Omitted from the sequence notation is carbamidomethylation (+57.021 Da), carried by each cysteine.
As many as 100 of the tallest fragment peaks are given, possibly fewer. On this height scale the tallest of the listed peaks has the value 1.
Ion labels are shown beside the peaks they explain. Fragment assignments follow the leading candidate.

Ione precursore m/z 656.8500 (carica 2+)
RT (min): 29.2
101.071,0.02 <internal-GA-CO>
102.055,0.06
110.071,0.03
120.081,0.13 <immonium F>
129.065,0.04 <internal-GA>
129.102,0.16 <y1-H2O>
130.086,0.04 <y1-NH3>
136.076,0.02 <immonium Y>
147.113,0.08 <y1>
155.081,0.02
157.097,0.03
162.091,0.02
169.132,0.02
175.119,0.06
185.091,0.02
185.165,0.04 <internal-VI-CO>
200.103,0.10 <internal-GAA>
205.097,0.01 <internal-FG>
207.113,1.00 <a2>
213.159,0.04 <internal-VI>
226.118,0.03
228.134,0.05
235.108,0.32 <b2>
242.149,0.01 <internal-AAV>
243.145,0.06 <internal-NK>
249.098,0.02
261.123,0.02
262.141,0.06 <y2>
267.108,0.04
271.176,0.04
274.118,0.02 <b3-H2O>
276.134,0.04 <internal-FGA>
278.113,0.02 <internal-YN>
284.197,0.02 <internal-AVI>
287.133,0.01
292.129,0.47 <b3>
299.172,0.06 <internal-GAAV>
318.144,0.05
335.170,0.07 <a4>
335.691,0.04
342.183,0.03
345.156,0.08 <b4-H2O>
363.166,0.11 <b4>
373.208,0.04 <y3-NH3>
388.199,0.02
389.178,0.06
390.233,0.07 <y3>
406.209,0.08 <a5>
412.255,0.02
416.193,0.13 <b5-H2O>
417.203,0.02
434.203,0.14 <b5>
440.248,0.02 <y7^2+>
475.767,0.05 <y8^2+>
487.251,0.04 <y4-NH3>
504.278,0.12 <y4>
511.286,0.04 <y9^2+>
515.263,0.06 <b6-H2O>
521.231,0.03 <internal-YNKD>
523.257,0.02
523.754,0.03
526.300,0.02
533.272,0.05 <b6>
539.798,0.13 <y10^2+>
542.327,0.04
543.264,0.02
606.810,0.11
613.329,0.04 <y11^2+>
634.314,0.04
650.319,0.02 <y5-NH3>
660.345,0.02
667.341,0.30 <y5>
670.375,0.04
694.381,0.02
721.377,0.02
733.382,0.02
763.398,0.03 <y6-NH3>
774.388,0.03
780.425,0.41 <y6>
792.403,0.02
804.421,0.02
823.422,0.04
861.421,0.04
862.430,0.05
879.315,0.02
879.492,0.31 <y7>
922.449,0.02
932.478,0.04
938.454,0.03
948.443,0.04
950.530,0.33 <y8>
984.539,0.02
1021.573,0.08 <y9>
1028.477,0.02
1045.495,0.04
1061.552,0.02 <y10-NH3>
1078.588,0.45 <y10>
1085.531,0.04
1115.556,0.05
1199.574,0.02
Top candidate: SFGAAVIYNKDK
Match probability: 0.99
Could also be: none in contention
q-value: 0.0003 | Residues whose order the peaks leave open: none

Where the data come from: Proteins were cut into peptides with trypsin. The mass spectrometer used for acquisition was Q Exactive HF.